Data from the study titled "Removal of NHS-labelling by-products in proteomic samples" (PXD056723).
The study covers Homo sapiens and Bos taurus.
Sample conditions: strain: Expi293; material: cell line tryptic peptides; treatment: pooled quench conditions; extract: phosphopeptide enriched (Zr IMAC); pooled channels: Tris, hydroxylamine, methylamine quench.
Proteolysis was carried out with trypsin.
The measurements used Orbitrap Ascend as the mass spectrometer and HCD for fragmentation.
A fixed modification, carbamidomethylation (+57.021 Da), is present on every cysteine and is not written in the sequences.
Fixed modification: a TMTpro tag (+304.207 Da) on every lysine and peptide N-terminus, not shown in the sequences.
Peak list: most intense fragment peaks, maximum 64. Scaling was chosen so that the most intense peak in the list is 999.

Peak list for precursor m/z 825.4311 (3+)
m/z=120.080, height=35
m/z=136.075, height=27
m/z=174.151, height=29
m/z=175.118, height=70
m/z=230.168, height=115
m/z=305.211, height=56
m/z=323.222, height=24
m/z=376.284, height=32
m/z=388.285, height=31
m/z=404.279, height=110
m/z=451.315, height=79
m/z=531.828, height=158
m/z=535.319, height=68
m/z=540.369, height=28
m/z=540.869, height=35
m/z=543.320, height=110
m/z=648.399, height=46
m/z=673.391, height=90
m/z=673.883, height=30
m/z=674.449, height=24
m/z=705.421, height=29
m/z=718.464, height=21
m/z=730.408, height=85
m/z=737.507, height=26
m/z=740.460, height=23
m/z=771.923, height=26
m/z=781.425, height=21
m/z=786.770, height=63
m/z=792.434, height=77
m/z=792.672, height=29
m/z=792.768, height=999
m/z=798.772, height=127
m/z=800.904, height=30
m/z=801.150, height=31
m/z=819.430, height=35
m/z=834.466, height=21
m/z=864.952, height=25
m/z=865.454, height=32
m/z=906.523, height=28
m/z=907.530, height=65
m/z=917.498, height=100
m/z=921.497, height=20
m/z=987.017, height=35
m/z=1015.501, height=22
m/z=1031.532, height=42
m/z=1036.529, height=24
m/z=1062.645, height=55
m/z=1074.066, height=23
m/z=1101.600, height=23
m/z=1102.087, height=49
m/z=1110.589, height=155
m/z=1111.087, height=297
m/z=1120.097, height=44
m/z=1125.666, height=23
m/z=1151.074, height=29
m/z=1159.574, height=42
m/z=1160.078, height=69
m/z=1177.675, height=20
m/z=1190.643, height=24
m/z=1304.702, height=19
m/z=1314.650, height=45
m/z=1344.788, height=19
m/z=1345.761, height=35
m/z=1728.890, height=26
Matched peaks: y1 at 175.12; intact tag at 305.21; a1 at 376.28; b1 at 404.28; y7(2+) at 531.83; b2 at 535.32; y5 at 543.32; b3 at 648.40; y10(2+) at 673.39; b4 at 705.42; y11(2+) at 730.41; y12-98(2+) at 771.92; precursor-98(3+) at 792.77; precursor-18(3+) at 819.43; b5 at 834.47; y14-98(2+) at 864.95; y14-98(2+) 13C at 865.45; b6-98 at 917.50; y15-98(2+) at 921.50; y16-98(2+) at 987.02; b7-98 at 1031.53; y7 at 1062.65; b16-98(2+) at 1101.60; y8 at 1177.68; b10-98 at 1314.65; y10 at 1345.76; y14-98 at 1728.89
Candidates:
- VMLGET[+79.9663]NPADSKPGTIR [confident]
Chemical formula: C91[13C]14H179N24[15N]4O35PS; Theoretical neutral mass: 2473.2897 Da; Error: -7.4 ppm; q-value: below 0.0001